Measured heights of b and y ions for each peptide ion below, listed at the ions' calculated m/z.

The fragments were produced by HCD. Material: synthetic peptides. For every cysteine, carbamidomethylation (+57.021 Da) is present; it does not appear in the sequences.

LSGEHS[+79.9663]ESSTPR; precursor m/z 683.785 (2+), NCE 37
- 175.119 <36> <y1>
- 201.123 <18> <b2>
- 272.172 <100> <y2>
- 373.219 <19> <y3>
- 460.251 <19> <y4>
- 490.695 <67> <y8(2+)>
- 524.246 <28> <b5>
- 547.283 <67> <y5>
- 583.727 <37> <y10(2+)>
- 627.243 <67> <y11(2+)>
- 676.326 <59> <y6>
- 843.324 <24> <y7>

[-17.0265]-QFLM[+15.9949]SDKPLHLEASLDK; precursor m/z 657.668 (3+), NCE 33
- 147.113 <72> <y1>
- 259.108 <8> <b2>
- 262.140 <62> <y2>
- 372.192 <100> <b3>
- 375.224 <17> <y3>
- 425.194 <1> <b7(2+)>
- 456.743 <43> <y8(2+)>
- 462.256 <21> <y4>
- 513.285 <10> <y9(2+)>
- 519.227 <31> <b4>
- 533.293 <35> <y5>
- 561.811 <33> <y10(2+)>
- 598.792 <23> <b10(2+)>
- 606.259 <2> <b5>
- 625.859 <43> <y11(2+)>
- 655.334 <6> <b11(2+)>
- 662.336 <53> <y6>
- 683.372 <15> <y12(2+)>
- 719.855 <10> <b12(2+)>
- 721.286 <4> <b6>
- 726.888 <57> <y13(2+)>
- 755.374 <8> <b13(2+)>
- 775.420 <68> <y7>
- 798.890 <5> <b14(2+)>
- 800.406 <24> <y14(2+)>
- 856.948 <2> <y15(2+)>
- 912.479 <23> <y8>
- 912.945 <7> <b16(2+)>
- 946.434 <3> <b8>
- 1025.563 <6> <y9>
- 1059.518 <12> <b9>
- 1122.615 <32> <y10>
- 1196.577 <3> <b10>

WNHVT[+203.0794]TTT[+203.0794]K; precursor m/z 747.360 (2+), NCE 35
- 147.113 <18> <y1>
- 301.130 <4> <b2>
- 438.188 <100> <b3>
- 451.240 <18> <y2>
- 537.257 <60> <b4>
- 942.432 <5> <b6>

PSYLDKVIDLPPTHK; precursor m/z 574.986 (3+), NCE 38
- 147.113 <44> <y1>
- 185.092 <23> <b2>
- 284.172 <16> <y2>
- 290.166 <3> <y5(2+)>
- 348.155 <15> <b3>
- 385.219 <4> <y3>
- 402.219 <2> <b7(2+)>
- 461.239 <8> <b4>
- 482.272 <25> <y4>
- 574.345 <9> <y10(2+)>
- 576.266 <14> <b5>
- 579.325 <100> <y5>
- 692.409 <20> <y6>
- 704.361 <12> <b6>
- 720.393 <3> <b13(2+)>
- 803.430 <4> <b7>
- 807.436 <15> <y7>
- 920.520 <11> <y8>
- 1019.588 <4> <y9>
- 1031.541 <3> <b9>

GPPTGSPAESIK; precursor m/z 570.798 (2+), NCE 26
- 147.113 <2> <y1>
- 155.081 <43> <b2>
- 252.134 <5> <b3>
- 347.229 <2> <y3>
- 353.182 <5> <b4>
- 410.203 <2> <b5>
- 493.761 <16> <y10(2+)>
- 497.235 <3> <b6>
- 542.288 <13> <y11(2+)>
- 644.361 <8> <y6>
- 731.393 <6> <y7>
- 788.415 <16> <y8>
- 889.463 <15> <y9>
- 986.515 <100> <y10>